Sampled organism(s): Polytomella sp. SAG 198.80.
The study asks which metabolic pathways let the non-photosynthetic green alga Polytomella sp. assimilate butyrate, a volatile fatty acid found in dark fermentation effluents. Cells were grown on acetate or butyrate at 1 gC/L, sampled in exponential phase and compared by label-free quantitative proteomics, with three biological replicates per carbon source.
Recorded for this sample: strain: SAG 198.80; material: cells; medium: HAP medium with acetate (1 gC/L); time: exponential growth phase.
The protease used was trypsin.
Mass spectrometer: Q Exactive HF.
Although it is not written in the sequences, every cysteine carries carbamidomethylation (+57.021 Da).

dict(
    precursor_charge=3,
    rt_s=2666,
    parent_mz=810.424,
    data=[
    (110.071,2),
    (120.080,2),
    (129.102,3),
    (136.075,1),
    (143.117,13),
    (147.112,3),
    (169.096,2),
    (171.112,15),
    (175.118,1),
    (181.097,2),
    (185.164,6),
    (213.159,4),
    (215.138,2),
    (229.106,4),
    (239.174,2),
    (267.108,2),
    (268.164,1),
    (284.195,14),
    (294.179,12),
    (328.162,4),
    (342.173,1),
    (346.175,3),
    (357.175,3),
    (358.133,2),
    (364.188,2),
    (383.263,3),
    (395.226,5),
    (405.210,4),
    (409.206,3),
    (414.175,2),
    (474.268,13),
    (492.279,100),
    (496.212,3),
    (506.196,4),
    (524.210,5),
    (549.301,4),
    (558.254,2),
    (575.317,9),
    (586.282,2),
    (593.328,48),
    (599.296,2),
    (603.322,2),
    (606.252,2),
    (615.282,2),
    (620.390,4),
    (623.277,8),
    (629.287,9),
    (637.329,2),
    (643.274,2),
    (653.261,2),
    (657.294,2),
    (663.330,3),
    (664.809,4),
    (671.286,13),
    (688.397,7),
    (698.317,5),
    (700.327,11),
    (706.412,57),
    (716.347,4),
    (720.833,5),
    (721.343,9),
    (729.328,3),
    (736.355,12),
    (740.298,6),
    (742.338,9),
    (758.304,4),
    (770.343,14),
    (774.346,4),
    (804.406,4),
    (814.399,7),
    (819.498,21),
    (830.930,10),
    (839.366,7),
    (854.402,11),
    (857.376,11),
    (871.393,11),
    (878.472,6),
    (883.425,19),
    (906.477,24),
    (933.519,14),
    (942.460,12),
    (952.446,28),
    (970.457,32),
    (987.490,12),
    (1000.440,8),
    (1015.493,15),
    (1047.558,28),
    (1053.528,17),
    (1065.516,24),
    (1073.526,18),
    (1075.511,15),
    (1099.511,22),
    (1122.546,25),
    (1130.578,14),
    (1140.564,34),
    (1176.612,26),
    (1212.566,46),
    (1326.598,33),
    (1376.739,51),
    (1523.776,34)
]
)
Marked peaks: 147.11 y_1, 294.18 y_2, 395.23 y_3, 492.28 y_4, 593.33 y_5, 706.41 y_6, 819.50 y_7, 1176.61 y_10, 1376.74 y_12, 830.93 y_14^2, 1073.53 y_18^2, 171.11 b_2, 284.20 b_3, 383.26 b_4, 1053.53 b_9, 1140.56 b_10, 129.10 y_1-H2O, 474.27 y_4-H2O, 575.32 y_5-H2O, 688.40 y_6-H2O, 1015.49 y_17-NH3^2, 1122.55 b_10-H2O, 143.12 a_2, 185.16 VI-CO internal, 213.16 VI internal, 215.14 LT internal, 267.11 EH internal, 328.16 PTF-H2O internal, 342.17 NNL internal, 346.18 PTF internal, 358.13 ENN internal, 414.18 EHF internal, 524.21 EQEH internal, 110.07 H immonium, 120.08 F immonium
Interpretation: AVIVEQEHFSIENNLLTPTFK
Certainty: 0.99
Monoisotopic mass: 2428.2638 Da | Explained intensity: 48% | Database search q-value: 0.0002 | Protein match: Long-chain-fatty-acid--CoA ligase (PPAR00522_LOCUS1212, A0A7S0UJY6) | Position in protein: 620-640 | Neutral mass: 2428.250 Da
Further peaks fit a co-eluting peptide: APTSADDFIAGYFDK [z=2] - 169.10 b_2, 357.18 b_4, 409.21 y_3, 629.29 y_5, 700.33 y_6